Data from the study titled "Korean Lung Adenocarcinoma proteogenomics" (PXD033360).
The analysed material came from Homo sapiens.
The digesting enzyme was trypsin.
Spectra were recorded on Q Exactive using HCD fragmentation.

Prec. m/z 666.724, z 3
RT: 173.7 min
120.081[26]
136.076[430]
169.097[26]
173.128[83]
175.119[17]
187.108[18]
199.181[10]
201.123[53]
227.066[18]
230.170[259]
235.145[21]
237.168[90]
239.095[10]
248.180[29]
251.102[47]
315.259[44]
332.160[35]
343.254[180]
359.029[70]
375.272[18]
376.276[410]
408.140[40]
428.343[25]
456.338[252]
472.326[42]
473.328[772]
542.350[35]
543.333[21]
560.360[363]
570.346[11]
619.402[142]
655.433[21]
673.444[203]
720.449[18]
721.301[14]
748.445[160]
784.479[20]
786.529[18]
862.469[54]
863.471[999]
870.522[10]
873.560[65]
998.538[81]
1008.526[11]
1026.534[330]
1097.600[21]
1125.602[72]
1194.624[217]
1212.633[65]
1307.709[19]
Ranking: {"(+229.16)-LIYEDYVSILSPK(+229.16)": 0.99}
Molecular formula: C89[13C]8H154N16[15N]2O26
Theoretical neutral mass: 1997.1491 Da
Share of listed intensity explained: 92%
Taxon: Homo sapiens
Observed mass: 1997.150 Da
Residues whose order the peaks leave open: none
Assignments: 863.47 = b5 | 473.33 = y2 | 136.08 = Y immonium | 376.28 = y1 | 560.36 = y3 | 1026.53 = b6 | 230.17 = cleaved tag | 456.34 = b2 | 1194.62 = b8-H2O | 673.44 = y4 | 343.25 = b1 | 748.45 = b4 | 619.40 = b3 | 237.17 = y2++ | 173.13 = internal-SI-CO | 998.54 = a6 | 1125.60 = b7 | 873.56 = y6 | 1212.63 = b8 | 201.12 = internal-SI | 315.26 = a1 | 408.14 = internal-YED | 542.35 = y3-H2O | 169.10 = internal-VS-H2O | 428.34 = a2 | 655.43 = y4-H2O | 543.33 = y3-NH3 | 1097.60 = a7 | 1307.71 = b9-H2O | 720.45 = a4 | 187.11 = internal-VS | 786.53 = y5 | 1008.53 = b6-H2O